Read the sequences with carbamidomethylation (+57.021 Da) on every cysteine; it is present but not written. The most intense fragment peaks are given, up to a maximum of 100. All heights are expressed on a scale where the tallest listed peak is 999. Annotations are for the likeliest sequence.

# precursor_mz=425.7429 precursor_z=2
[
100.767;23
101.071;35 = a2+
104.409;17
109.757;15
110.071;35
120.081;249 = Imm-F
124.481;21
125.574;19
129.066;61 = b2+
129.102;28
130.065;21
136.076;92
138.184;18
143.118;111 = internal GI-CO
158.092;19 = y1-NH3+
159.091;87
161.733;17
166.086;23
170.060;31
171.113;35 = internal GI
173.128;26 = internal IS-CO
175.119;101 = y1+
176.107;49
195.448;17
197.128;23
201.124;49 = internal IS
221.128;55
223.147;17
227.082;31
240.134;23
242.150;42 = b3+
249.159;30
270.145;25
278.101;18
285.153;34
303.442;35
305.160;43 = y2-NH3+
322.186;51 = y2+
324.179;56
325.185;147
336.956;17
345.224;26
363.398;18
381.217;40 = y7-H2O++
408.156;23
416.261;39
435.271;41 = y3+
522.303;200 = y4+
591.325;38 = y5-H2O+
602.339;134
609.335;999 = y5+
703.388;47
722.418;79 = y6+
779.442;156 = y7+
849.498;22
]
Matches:
  AGISSLFR (prob. 0.99)
Modifications: none
Formula: C38H63N11O11
Cleavages seen: 7 of 7
Source protein: Class I SAM-dependent methyltransferase (Rv2990c, I6YEW1)
Protein positions: 33-40
Species: Mycobacterium tuberculosis
Precursor neutral mass: 849.471 Da

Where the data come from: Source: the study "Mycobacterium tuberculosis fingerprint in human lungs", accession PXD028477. The study covers Homo sapiens and Mycobacterium tuberculosis H37Rv. Sample details: material: exhaled breath condensate; extract: total protein, trypsin digest. Proteins were subjected to digestion with trypsin. MS used: Q Exactive HF-X.